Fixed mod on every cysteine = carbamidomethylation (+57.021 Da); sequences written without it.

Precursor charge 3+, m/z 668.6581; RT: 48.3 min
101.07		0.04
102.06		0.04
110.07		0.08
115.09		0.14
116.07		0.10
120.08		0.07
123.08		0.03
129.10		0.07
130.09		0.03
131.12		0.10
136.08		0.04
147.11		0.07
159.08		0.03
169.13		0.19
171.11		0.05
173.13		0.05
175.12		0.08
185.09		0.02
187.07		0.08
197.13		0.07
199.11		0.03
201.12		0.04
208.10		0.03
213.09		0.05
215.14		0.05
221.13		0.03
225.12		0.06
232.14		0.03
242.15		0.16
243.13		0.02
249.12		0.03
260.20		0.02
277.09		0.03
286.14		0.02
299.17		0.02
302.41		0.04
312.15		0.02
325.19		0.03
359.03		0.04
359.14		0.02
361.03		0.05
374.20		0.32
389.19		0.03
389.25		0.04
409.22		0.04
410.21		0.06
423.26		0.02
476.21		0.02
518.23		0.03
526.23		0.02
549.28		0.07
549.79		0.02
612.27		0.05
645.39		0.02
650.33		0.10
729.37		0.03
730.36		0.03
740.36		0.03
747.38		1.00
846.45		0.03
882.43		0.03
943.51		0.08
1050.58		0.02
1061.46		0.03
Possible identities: {"LQM(ox)EK(gg)GEDPVPTCLTR": "99%"}
Modifications: oxidation on M3 and a diglycine remnant of ubiquitin on K5
Share of listed intensity explained: 66%
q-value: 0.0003
Measured neutral mass: 2002.952 Da
Order not shown by the fragments: L1-Q2, K5-D8, L14-T15
Fragment annotation:
101.07		0.04 <imm. Q>
102.06		0.04 <imm. E>
110.07		0.08 <n/a>
115.09		0.14 <n/a>
116.07		0.10 <n/a>
120.08		0.07 <n/a>
123.08		0.03 <n/a>
129.10		0.07 <n/a>
130.09		0.03 <n/a>
131.12		0.10 <n/a>
136.08		0.04 <n/a>
147.11		0.07 <n/a>
159.08		0.03 <int. GE-28>
169.13		0.19 <int. PV-28>
171.11		0.05 <int. PT-28>
173.13		0.05 <n/a>
175.12		0.08 <y1>
185.09		0.02 <int. DP-28>
187.07		0.08 <int. GE>
197.13		0.07 <int. PV>
199.11		0.03 <int. PT>
201.12		0.04 <n/a>
208.10		0.03 <n/a>
213.09		0.05 <int. DP>
215.14		0.05 <int. LT>
221.13		0.03 <n/a>
225.12		0.06 <b2-17>
232.14		0.03 <n/a>
242.15		0.16 <b2>
243.13		0.02 <n/a>
249.12		0.03 <n/a>
260.20		0.02 <n/a>
277.09		0.03 <int. M(ox)E>
286.14		0.02 <n/a>
299.17		0.02 <n/a>
302.41		0.04 <n/a>
312.15		0.02 <int. DPV>
325.19		0.03 <b3-64>
359.03		0.04 <n/a>
359.14		0.02 <int. PTC>
361.03		0.05 <n/a>
374.20		0.32 <y6^2+>
389.19		0.03 <b3>
389.25		0.04 <y3>
409.22		0.04 <n/a>
410.21		0.06 <n/a>
423.26		0.02 <n/a>
476.21		0.02 <n/a>
518.23		0.03 <b4>
526.23		0.02 <n/a>
549.28		0.07 <y4>
549.79		0.02 <n/a>
612.27		0.05 <n/a>
645.39		0.02 <n/a>
650.33		0.10 <y5>
729.37		0.03 <y6-18>
730.36		0.03 <y6-17>
740.36		0.03 <n/a>
747.38		1.00 <y6>
846.45		0.03 <y7>
882.43		0.03 <b7-64>
943.51		0.08 <y8>
1050.58		0.02 <n/a>
1061.46		0.03 <b8>

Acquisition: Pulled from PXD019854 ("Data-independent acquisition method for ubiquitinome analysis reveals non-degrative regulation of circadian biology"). Material from Homo sapiens was analysed. Peptides were generated by digestion with trypsin. Data were collected with HCD fragmentation on Q Exactive.